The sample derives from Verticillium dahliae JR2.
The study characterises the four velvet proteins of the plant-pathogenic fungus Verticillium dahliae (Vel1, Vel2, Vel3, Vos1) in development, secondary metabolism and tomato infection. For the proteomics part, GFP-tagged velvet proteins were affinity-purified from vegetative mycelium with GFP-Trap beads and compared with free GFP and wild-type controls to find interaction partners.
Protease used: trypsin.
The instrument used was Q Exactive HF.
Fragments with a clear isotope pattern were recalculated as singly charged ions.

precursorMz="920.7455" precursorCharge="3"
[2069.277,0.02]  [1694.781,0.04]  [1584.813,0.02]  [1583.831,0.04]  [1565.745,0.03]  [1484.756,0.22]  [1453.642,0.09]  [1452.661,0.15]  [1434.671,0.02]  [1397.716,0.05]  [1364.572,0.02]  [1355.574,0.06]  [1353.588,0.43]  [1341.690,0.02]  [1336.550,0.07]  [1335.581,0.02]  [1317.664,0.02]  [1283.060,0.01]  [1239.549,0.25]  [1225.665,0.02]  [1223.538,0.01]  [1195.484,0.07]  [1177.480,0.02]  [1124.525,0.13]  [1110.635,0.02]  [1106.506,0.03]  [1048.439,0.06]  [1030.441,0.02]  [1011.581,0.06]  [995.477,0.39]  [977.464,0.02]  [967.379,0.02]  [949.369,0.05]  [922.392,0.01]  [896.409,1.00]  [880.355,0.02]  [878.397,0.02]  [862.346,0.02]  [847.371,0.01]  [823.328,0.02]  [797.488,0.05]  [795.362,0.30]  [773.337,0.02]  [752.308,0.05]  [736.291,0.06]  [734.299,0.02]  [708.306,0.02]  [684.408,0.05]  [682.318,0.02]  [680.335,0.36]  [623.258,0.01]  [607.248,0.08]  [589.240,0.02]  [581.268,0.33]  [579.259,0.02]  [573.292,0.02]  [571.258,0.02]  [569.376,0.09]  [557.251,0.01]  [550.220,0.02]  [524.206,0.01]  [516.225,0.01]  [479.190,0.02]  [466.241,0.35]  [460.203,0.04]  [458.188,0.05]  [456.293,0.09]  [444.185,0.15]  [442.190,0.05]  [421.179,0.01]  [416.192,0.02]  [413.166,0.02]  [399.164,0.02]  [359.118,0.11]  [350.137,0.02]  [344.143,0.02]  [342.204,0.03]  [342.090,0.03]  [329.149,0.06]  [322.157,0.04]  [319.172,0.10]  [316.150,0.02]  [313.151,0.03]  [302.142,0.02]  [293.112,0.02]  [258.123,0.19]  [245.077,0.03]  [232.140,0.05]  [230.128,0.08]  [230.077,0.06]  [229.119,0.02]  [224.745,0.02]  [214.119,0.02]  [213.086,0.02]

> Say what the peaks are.
232.140 -> y2; 319.172 -> y3; 466.241 -> y4; 581.268 -> y5; 680.335 -> y6; 795.362 -> y7; 896.409 -> y8; 995.477 -> y9; 1124.525 -> y10; 1239.549 -> y11; 1353.588 -> y12; 1452.661 -> y13; 1565.745 -> y14; 1694.781 -> y15; 444.185 -> b4; 607.248 -> b5; 736.291 -> b6; 823.328 -> b7; 880.355 -> b8; 967.379 -> b9; 1195.484 -> b11; 302.142 -> y3-NH3; 878.397 -> y8-H2O; 977.464 -> y9-H2O; 1106.506 -> y10-H2O; 1335.581 -> y12-H2O; 1336.550 -> y12-NH3; 589.240 -> b5-H2O; 949.369 -> b9-H2O; 1048.439 -> b10-H2O; 1177.480 -> b11-H2O; 416.192 -> a4; 579.259 -> a5; 214.119 -> int(VN); 229.119 -> int(VE); 230.077 -> int(ND); 230.128 -> int(AW-CO); 245.077 -> int(DE); 258.123 -> int(AW); 293.112 -> int(YE); 316.150 -> int(SVE); 342.204 -> int(VEI); 344.143 -> int(DEV); 350.137 -> int(DFS); 359.118 -> int(NDE); 458.188 -> int(VNDE); 479.190 -> int(WYE)

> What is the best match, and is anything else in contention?
DAAWYESGSVEIVNDEVTDVDFSGR
Confidence: secure, 99%
Lower-ranked matches: -